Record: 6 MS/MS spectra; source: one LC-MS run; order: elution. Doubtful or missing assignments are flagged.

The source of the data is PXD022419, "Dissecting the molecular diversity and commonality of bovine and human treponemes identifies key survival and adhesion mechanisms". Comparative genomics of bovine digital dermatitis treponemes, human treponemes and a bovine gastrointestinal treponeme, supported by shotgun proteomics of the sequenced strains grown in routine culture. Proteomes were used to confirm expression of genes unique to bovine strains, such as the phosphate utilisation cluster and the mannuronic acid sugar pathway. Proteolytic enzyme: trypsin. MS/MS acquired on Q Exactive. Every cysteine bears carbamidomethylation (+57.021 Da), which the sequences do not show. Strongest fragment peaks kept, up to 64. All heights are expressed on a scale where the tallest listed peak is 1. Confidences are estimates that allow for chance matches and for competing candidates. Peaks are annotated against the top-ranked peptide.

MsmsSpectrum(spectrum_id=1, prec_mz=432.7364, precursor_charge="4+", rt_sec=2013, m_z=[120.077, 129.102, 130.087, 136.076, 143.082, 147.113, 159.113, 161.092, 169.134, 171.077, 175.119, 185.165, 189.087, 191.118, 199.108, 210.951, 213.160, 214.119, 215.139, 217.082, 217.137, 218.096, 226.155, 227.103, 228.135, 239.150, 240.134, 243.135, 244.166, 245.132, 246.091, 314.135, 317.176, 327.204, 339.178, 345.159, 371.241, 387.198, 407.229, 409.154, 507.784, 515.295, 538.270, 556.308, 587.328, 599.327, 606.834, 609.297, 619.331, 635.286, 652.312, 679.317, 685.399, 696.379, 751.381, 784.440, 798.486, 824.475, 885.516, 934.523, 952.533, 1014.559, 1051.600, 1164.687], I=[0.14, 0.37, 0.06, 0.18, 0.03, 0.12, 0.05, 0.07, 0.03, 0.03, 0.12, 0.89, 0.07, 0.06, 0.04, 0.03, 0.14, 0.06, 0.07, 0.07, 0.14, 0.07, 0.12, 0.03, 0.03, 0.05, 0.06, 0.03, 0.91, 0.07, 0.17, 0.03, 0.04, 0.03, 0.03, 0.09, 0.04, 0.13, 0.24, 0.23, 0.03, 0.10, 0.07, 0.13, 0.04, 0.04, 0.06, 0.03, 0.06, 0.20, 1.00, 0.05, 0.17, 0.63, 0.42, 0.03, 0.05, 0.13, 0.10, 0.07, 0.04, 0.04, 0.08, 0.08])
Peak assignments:
- y1, 175.119
- y5, 599.327
- y6, 696.379
- y7, 824.475
- y8, 952.533
- y9, 1051.600
- y10, 1164.687
- b2, 189.087
- y8-H2O, 934.523
- b2-H2O, 171.077
- a2, 161.092
Possible sequences: {"TSEIMLVQKPSHLSR via the M+2 peak": "fairly high, 90%"}
Theoretical neutral mass: 1724.9243 Da
Measured neutral mass: 1726.916 Da (M+2 peak)

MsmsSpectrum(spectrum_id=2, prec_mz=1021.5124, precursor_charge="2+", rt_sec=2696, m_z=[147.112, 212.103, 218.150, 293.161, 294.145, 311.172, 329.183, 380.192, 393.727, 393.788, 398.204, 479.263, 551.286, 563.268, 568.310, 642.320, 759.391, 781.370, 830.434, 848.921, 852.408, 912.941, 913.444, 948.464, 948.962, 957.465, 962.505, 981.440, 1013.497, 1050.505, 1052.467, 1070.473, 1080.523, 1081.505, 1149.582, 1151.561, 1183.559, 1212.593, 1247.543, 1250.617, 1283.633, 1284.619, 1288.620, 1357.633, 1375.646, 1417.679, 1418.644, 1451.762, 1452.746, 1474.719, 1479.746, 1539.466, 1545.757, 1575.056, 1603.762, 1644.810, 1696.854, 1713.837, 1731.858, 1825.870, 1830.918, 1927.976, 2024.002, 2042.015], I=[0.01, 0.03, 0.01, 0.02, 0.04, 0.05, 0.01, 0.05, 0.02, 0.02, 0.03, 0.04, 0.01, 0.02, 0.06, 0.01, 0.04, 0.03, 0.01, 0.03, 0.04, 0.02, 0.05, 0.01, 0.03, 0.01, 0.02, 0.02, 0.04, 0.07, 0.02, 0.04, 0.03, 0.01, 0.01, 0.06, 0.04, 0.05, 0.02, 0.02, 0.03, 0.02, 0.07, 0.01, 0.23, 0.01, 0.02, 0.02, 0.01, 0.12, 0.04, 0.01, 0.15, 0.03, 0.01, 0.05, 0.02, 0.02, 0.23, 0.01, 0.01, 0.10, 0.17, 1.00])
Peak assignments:
- y1, 147.112
- y2, 218.150
- y5, 563.268
- y7, 759.391
- y8, 830.434
- y9, 981.440
- y10, 1080.523
- y11, 1151.561
- y12, 1288.620
- y13, 1375.646
- y14, 1474.719
- y15, 1545.757
- y16, 1644.810
- y17, 1731.858
- y18, 1830.918
- y19, 1927.976
- b2, 212.103
- b3, 311.172
- b4, 398.204
- b6, 568.310
- b10, 962.505
- b12, 1212.593
- b13, 1283.633
- b13²⁺, 642.320
- b15, 1479.746
- b18²⁺, 912.941
- b19²⁺, 948.464
- y3-H2O, 329.183
- y13-H2O, 1357.633
- y17-H2O, 1713.837
- b3-H2O, 293.161
- b3-NH3, 294.145
- b4-H2O, 380.192
- b5-H2O, 479.263
- b6-NH3, 551.286
- a15, 1451.762
- precursor, 2042.015
Possible sequences: {"NPVSVAVSHAVEAPVSEEAK plus a sodium ion in place of a proton (+21.982 Da), site not determined": "fairly high, 90%"}
Measured neutral mass: 2041.010 Da

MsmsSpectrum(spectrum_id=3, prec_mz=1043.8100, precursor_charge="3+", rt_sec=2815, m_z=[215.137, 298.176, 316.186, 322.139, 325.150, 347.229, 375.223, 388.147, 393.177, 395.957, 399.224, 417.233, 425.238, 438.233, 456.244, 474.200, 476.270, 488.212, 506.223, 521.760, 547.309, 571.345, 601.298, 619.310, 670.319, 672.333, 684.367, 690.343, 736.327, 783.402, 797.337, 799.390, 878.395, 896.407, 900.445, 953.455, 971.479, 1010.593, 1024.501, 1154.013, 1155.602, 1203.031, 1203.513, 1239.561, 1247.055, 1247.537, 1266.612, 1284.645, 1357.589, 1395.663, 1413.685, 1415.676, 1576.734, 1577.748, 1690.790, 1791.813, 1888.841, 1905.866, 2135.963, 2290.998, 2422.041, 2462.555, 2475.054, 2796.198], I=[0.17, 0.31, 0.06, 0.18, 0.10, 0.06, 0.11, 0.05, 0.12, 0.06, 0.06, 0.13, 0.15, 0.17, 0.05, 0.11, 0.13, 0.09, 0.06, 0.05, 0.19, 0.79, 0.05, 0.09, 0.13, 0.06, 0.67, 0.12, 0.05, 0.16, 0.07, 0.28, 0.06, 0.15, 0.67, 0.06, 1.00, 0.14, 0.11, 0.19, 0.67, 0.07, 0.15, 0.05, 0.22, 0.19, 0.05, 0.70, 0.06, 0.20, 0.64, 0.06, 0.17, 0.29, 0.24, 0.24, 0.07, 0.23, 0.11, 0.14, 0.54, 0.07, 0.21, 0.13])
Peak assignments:
- y3, 347.229
- y4, 476.270
- y5, 547.309
- y6, 684.367
- y7, 799.390
- y8, 900.445
- y9, 971.479
- y10²⁺, 521.760
- y11, 1155.602
- y12, 1284.645
- y13, 1413.685
- y14, 1576.734
- y15, 1690.790
- y16, 1791.813
- y16²⁺, 896.407
- y17, 1905.866
- y17²⁺, 953.455
- y19, 2135.963
- y21²⁺, 1154.013
- y22, 2422.041
- y23²⁺, 1247.055
- b3, 316.186
- b4, 417.233
- y10-H2O, 1024.501
- y12-H2O, 1266.612
- y13-H2O, 1395.663
- y17-NH3, 1888.841
- y22-NH3²⁺, 1203.031
- y23-H2O, 2475.054
- y26-H2O, 2796.198
- b3-H2O, 298.176
- b4-H2O, 399.224
- b5-H2O, 456.244
- b6-H2O, 619.310
- b7-H2O, 690.343
- int(TI), 215.137
- int(TGY), 322.139
- int(N(deam)GNT), 388.147
- int(TGYA), 393.177
- y14+i, 1577.748
Possible sequences: {"TTITGYAN(deam)GNTENTNYEEIAATDHAETVK": "fairly high, 90%"}
Theoretical neutral mass: 3128.4058 Da
Error: +0.8 ppm
Measured neutral mass: 3128.408 Da

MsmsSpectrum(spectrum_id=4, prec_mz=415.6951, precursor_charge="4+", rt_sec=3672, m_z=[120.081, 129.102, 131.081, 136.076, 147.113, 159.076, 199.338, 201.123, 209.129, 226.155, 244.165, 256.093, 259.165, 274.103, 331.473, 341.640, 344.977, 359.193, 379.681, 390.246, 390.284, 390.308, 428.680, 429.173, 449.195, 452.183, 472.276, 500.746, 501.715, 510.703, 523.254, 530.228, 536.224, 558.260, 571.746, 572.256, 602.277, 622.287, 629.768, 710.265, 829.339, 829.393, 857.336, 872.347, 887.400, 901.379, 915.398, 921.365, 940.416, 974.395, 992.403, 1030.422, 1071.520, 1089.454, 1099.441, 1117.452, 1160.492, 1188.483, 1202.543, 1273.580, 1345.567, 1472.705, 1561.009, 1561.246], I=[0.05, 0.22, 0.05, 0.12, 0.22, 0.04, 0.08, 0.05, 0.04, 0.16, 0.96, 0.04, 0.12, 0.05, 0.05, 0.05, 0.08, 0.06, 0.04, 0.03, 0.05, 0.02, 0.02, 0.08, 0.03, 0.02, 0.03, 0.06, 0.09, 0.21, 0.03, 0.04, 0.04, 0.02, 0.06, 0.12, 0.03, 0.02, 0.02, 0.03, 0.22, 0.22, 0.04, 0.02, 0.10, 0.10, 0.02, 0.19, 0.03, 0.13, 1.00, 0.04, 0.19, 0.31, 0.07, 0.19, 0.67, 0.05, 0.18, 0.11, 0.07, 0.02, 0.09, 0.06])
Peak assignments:
- y1, 147.113
- y2, 244.165
- y3, 359.193
- y4, 472.276
- y11, 1273.580
- b2, 159.076
- b3, 274.103
- b7, 710.265
- b8, 857.336
- b10, 1117.452
- b11, 1188.483
- y1-H2O, 129.102
- y2-H2O, 226.155
- b3-H2O, 256.093
- b10-H2O, 1099.441
- a2, 131.081
- a8, 829.339
- a10, 1089.454
- a11, 1160.492
- F immonium, 120.081
- Y immonium, 136.076
Possible sequences: {"ASDIEGVFYPAIDPK, carrying a calcium ion in place of two protons (+37.947 Da) at an undetermined site": "fairly high, 90%"}
Measured neutral mass: 1658.751 Da

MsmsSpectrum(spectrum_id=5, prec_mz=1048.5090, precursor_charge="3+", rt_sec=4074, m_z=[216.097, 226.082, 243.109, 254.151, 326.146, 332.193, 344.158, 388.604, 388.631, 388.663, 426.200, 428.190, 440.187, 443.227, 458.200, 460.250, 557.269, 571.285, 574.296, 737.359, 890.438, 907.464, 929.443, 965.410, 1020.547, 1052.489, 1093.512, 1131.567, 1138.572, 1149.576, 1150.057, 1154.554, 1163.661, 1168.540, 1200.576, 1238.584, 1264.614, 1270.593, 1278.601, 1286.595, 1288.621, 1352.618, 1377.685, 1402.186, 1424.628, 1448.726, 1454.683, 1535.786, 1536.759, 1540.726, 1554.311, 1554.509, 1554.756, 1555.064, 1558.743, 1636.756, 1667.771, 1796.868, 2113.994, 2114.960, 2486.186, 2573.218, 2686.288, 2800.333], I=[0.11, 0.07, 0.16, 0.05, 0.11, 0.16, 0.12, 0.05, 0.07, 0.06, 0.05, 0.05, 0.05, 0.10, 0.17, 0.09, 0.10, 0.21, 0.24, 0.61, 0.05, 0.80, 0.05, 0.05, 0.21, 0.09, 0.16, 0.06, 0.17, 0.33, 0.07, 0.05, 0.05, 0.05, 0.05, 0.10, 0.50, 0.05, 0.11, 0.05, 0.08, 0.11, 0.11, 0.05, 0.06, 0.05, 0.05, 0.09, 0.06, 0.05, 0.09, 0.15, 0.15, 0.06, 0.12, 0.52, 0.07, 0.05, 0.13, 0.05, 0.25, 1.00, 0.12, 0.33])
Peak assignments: none
Possible sequences: no confident match
Measured neutral mass: 3142.505 Da

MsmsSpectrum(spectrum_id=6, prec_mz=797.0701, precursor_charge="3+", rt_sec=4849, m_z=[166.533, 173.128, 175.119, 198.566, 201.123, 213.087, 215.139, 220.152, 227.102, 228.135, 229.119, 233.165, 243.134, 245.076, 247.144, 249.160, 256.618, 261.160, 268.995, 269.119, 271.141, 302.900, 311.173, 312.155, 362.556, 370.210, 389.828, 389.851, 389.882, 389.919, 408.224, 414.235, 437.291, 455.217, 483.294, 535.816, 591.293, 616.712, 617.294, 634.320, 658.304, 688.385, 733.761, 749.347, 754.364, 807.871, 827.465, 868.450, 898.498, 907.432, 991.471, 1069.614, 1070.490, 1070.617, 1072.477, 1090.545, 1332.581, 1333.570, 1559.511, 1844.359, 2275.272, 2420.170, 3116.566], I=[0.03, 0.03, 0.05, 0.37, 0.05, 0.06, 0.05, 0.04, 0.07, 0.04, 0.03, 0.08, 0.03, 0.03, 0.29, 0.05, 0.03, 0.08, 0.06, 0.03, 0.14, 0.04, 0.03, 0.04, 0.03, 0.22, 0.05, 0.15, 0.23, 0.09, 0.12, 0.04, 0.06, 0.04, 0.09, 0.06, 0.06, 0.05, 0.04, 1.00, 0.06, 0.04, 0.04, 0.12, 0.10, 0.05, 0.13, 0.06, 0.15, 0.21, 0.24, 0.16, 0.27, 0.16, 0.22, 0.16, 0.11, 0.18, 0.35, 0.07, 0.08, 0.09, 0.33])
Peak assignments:
- y3, 408.224
- y5, 634.320
- y6, 749.347
- y8, 991.471
- y9, 1090.545
- b2, 215.139
- b6, 658.304
- b10, 1072.477
- y5-NH3, 617.294
- b7-NH3, 754.364
- int(ELDP), 455.217
Possible sequences: {"LTENAELGDELLVELDPENFK via the M+1 peak": "fairly high, 90%"}
Theoretical neutral mass: 2387.1744 Da
Measured neutral mass: 2388.188 Da (M+1 peak)